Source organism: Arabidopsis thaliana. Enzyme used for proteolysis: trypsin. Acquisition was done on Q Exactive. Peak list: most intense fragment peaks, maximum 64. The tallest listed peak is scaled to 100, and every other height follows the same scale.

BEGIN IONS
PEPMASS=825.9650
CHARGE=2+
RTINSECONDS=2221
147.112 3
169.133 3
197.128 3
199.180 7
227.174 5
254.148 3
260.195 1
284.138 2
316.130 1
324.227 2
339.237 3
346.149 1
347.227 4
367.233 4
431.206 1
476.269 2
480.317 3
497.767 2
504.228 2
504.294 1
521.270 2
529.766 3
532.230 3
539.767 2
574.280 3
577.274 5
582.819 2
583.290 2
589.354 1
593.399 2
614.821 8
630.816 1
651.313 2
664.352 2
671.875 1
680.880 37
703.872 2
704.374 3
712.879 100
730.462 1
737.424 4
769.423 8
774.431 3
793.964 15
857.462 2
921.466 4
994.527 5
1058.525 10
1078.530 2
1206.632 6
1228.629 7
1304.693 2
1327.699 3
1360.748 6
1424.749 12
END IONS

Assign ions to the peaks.
y1 +K 147.112, y2 +I 260.195, y3 +S 347.227, y4 +E 476.269, y5 +I 589.354, y7 +GQ 774.431, y8 +M[Oxidation] 921.466, y9 +H 1058.525, y9++ 529.766, y11 +GI 1228.629, y11++ 614.821, y12 +V 1327.699, y12++ 664.352, y13 +P 1424.749, y13++ 712.879, y14++ +L 769.423, b2 +IL 227.174, b3 +P 324.227, b5 +VG 480.317, b6 +I 593.399, b7 +H 730.462, b12 1304.693, y9-CH4SO 994.527, y9-CH4SO++ 497.767, y11-CH4SO++ 582.819, y13-CH4SO 1360.748, y13-CH4SO++ 680.880, y13-H2O++ 703.872, y14-CH4SO++ 737.424, a2 199.180, prec-CH4SO++ 793.964, int PV-CO 169.133, int PV 197.128, int PVG 254.148, int LPVG 367.233, int PVGIH 504.294, y13-H2O++ isotope 704.374

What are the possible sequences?
ILPVGIHM[Oxidation]GQIESIK [near certain, 99%]

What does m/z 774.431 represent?
The peak at m/z 774.431 is assigned to y7, which represents the last 7 residues (GQIESIK), charge 1+.

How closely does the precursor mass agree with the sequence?
Calculated m/z 825.9660 implies an error of -1.2 ppm.

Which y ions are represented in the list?
y1, y2, y3, y4, y5, y7, y8, y9, y11, y12, y13 and y14.

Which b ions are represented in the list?
b2, b3, b5, b6, b7 and b12.